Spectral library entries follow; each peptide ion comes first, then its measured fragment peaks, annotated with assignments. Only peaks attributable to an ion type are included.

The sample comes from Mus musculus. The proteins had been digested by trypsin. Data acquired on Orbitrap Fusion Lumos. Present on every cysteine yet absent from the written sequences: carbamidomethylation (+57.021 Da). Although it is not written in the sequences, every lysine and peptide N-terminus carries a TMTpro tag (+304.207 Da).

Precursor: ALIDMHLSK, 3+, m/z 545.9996
'104.054','7' [immonium M]|'110.072','100' [immonium H]|'251.152','6' [int. HL]|'305.217','12' [intact tag]|'376.254','12' [b1]|'394.756','5' [y4++]|
'451.323','19' [y1]|'489.340','18' [b2]|'538.357','27' [y2]|'651.435','13' [y3]|'717.448','47' [b4]|'848.500','13' [b5]
Probability: 99%

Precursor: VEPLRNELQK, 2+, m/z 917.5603
'305.217','61' [intact tag]|'404.286','86' [b1]|'451.323','44' [y1]|'533.327','100' [b2]|'651.396','43' [y8++]|'899.563','46' [b5]|
'909.039','52' [precursor-NH3++]|'1142.666','55' [b7]|'1301.792','94' [y8]|'1383.812','57' [b9]
Probability: 99%

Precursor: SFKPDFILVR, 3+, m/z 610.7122
'112.088','9' [immonium R-NH3]|'120.081','30' [immonium F]|'158.093','10' [y1-NH3]|'175.120','66' [y1]|'257.163','7' [y2-NH3]|'274.189','6' [y2]|
'305.216','26' [intact tag]|'360.159','14' [int. PDF]|'370.251','9' [y3-NH3]|'392.248','14' [b1]|'473.240','14' [int. PDFI]|'486.314','24' [b3++]|
'539.316','7' [b2]|'592.357','38' [b5++]|'647.426','100' [y5]|'665.890','21' [b6++]|'722.427','8' [b7++]|'745.424','6' [y6-NH3]|
'859.508','28' [y7]
Probability: 99%

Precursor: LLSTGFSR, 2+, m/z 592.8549
'112.087','26' [immonium R-NH3]|'120.081','100' [immonium F]|'158.093','29' [y1-NH3]|'175.120','74' [y1]|'245.126','43' [y2-NH3]|'305.215','47' [intact tag]|
'390.307','13' [a1]|'418.300','50' [b1]|'466.242','13' [y4]|'531.384','49' [b2]|'567.291','11' [y5]|'618.420','17' [b3]|
'767.407','38' [y7]|'776.485','28' [b5]
Probability: 98%